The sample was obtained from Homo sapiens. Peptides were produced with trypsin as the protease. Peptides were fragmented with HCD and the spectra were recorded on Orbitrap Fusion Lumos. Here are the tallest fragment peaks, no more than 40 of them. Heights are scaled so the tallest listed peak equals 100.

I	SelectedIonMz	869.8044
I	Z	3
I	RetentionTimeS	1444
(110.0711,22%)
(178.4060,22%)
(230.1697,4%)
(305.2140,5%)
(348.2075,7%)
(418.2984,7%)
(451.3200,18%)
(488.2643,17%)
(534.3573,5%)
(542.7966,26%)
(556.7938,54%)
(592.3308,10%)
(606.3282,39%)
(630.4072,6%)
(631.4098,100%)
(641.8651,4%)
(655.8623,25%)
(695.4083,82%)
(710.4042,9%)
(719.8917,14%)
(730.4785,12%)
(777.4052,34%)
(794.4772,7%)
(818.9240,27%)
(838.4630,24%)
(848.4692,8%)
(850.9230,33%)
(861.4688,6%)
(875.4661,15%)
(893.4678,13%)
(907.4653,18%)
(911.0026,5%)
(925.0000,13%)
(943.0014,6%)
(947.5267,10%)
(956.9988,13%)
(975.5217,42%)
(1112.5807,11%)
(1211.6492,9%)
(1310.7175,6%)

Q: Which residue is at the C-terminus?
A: Lysine, i.e. K.

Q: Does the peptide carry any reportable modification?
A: Yes, the following: a TMTpro tag on the N-terminus, oxidation on M11, oxidation on M15 and a TMTpro tag on K16.

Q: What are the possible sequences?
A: [+304.2071]-LYEQHHVVQDM[+15.9949]LVPM[+15.9949]K[+304.2071]
ID confidence: 99%

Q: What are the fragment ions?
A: y1 at 451.3200, y3 at 695.4083, y3++ at 348.2075, y4 at 794.4772, b1 at 418.2984, b3 at 710.4042, b4 at 838.4630, b5 at 975.5217, b5++ at 488.2643, b6 at 1112.5807, b6++ at 556.7938, b7 at 1211.6492, b7++ at 606.3282, b8 at 1310.7175, b8++ at 655.8623, b9++ at 719.8917, b10++ at 777.4052, b11++ at 850.9230, b12++ at 907.4653, b13++ at 956.9988, y2-CH4SO at 534.3573, y3-CH4SO at 631.4098, y4-CH4SO at 730.4785, a5 at 947.5267, parent-CH4SO+++ at 848.4692, imm. H at 110.0711, cleaved tag at 305.2140

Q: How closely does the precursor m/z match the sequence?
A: Error in ppm: +2.6 (calculated m/z 869.8021).

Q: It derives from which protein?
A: Delta(24)-sterol reductase (DHCR24, Q15392), residues 377 to 392.

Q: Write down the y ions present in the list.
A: y1, y3 and y4.